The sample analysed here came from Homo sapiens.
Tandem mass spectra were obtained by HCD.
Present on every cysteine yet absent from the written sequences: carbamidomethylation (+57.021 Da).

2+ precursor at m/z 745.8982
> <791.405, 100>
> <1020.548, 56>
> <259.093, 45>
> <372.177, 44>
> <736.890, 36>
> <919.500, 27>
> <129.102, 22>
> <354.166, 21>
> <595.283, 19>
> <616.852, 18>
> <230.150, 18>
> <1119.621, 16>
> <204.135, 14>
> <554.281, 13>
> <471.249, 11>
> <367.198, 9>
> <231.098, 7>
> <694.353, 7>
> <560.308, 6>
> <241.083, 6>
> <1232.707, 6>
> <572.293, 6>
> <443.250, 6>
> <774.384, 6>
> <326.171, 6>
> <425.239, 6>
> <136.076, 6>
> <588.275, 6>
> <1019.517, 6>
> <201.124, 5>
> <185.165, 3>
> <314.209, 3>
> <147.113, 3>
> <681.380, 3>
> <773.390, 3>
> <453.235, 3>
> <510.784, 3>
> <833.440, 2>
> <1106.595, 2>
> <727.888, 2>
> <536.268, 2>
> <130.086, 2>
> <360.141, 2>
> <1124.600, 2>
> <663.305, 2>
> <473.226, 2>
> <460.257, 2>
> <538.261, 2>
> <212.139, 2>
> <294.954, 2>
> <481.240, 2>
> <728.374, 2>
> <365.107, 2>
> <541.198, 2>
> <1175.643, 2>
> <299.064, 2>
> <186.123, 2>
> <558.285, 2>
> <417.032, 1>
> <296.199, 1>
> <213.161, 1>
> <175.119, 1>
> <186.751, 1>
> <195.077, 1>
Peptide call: EELVTKPVGGNYGK
Certainty: very high, 99%
Modifications: none
Backbone bonds with an ion: 13 of 13
Precursor neutral mass: 1489.782 Da
Stretches of unproven order: none
Peaks accounted for:
> <791.405, 100> [y8]
> <1020.548, 56> [y10]
> <259.093, 45> [b2]
> <372.177, 44> [b3]
> <736.890, 36> [p-H2O^2]
> <919.500, 27> [y9]
> <129.102, 22> [y1-H2O]
> <354.166, 21> [b3-H2O]
> <595.283, 19> [y6]
> <616.852, 18> [y12^2]
> <230.150, 18> [int(TK)]
> <1119.621, 16> [y11]
> <204.135, 14> [y2]
> <554.281, 13> [b5-H2O]
> <471.249, 11> [b4]
> <367.198, 9> [y3]
> <231.098, 7> [a2]
> <694.353, 7> [y7]
> <560.308, 6> [y11^2]
> <241.083, 6> [b2-H2O]
> <1232.707, 6> [y12]
> <572.293, 6> [b5]
> <443.250, 6> [a4]
> <774.384, 6> [y8-NH3]
> <326.171, 6> [?]
> <425.239, 6> [?]
> <136.076, 6> [immonium Y]
> <588.275, 6> [int(PVGGNY)]
> <1019.517, 6> [?]
> <201.124, 5> [int(VT)]
> <185.165, 3> [int(LV-CO)]
> <314.209, 3> [int(LVT)]
> <147.113, 3> [y1]
> <681.380, 3> [y13^2]
> <773.390, 3> [?]
> <453.235, 3> [b4-H2O]
> <510.784, 3> [y10^2]
> <833.440, 2> [?]
> <1106.595, 2> [b11-H2O]
> <727.888, 2> [?]
> <536.268, 2> [?]
> <130.086, 2> [y1-NH3]
> <360.141, 2> [?]
> <1124.600, 2> [b11]
> <663.305, 2> [?]
> <473.226, 2> [?]
> <460.257, 2> [y9^2]
> <538.261, 2> [y5]
> <212.139, 2> [int(TK-H2O)]
> <294.954, 2> [?]
> <481.240, 2> [y4]
> <728.374, 2> [?]
> <365.107, 2> [?]
> <541.198, 2> [?]
> <1175.643, 2> [?]
> <299.064, 2> [?]
> <186.123, 2> [y2-H2O]
> <558.285, 2> [?]
> <417.032, 1> [?]
> <296.199, 1> [int(LVT-H2O)]
> <213.161, 1> [int(LV)]
> <175.119, 1> [?]
> <186.751, 1> [?]
> <195.077, 1> [?]